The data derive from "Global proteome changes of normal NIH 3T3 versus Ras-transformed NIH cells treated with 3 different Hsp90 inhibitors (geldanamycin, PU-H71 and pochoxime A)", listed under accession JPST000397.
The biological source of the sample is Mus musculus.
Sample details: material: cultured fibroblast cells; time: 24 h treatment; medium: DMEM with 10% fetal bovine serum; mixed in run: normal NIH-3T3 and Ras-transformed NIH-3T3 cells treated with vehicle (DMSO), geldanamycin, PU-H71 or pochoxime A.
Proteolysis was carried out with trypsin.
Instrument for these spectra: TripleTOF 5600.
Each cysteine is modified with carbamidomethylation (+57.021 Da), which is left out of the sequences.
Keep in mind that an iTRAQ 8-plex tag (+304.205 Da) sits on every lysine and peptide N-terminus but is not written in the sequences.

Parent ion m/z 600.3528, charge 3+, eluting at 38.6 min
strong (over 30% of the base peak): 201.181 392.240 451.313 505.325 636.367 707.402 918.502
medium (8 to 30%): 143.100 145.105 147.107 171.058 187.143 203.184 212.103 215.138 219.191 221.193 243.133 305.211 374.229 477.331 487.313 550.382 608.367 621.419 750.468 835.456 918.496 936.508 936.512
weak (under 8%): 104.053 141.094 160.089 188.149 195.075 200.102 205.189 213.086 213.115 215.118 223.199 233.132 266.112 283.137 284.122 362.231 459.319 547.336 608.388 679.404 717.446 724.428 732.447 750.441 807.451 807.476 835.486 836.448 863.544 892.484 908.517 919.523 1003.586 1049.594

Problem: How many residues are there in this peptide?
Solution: Its length is 11 residues.

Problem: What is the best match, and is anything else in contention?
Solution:
- SLMAQTLEAVK: 99%

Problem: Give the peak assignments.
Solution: y1 = 451.313, y2 = 550.382, y3 = 621.419, y4 = 750.468, y5 = 863.544, b1 = 392.240, b2 = 505.325, b3 = 636.367, b4 = 707.402, b5 = 835.456, b6 = 936.512, b7 = 1049.594, y4-18 = 732.447, b2-18 = 487.313, b6-18 = 918.502, a2 = 477.331, a3 = 608.367, a4 = 679.404, a6 = 908.517, int TL-28 = 187.143, int AQ = 200.102, int TL = 215.138, int LE = 243.133, Imm-M = 104.053, tag ion = 305.211

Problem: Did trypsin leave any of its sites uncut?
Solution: No missed sites.

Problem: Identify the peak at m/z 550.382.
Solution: Ion: y2. m/z: 550.382. Corresponds to the last 2 residues (VK), charge 1+.

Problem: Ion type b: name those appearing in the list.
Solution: b1, b2, b3, b4, b5, b6 and b7.

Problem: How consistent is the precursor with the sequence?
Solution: The deviation from the calculated m/z of 600.3567 is -6.6 ppm.